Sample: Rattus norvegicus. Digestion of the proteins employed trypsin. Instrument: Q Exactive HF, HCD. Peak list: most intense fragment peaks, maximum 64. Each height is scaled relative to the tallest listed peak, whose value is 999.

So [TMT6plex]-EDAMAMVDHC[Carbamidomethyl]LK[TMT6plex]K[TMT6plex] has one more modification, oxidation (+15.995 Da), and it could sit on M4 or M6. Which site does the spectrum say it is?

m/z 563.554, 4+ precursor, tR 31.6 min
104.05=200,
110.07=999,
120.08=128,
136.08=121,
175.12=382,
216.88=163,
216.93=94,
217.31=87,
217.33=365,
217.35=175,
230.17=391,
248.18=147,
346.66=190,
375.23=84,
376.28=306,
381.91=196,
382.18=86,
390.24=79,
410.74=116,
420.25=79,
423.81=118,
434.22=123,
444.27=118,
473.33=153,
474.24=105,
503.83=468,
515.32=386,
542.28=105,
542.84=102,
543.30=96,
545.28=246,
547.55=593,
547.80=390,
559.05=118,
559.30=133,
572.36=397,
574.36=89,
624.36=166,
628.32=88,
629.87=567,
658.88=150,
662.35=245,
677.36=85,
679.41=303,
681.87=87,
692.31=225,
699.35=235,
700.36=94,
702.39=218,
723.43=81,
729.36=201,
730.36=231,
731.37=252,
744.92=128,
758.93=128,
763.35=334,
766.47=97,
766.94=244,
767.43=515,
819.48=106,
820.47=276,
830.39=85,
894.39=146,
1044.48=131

The modification sits at M4, so the peptide is [TMT6plex]-EDAM[Oxidation]AMVDHC[Carbamidomethyl]LK[TMT6plex]K[TMT6plex]. Agreement with b4 at 692.31, y8²⁺ at 744.92 and b5 at 763.35 is found for M4 but not for M6.

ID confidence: 0.99
Fragment annotation: y1 = 376.28, y3²⁺ = 423.81, y4²⁺ = 503.83, y5²⁺ = 572.36, y5³⁺ = 381.91, y6²⁺ = 629.87, y6³⁺ = 420.25, y7²⁺ = 679.41, y8²⁺ = 744.92, b2 = 474.24, b3 = 545.28, b4 = 692.31, b5 = 763.35, b6 = 894.39, b4-CH4SO = 628.32, b5-CH4SO = 699.35, b6-CH4SO = 830.39, precursor-CH4SO⁴⁺ = 547.55, precursor-H2O⁴⁺ = 559.05, precursor-NH3⁴⁺ = 559.30, imm M = 104.05, imm H = 110.07, intact tag = 230.17, precursor-CH4SO⁴⁺ M+1 = 547.80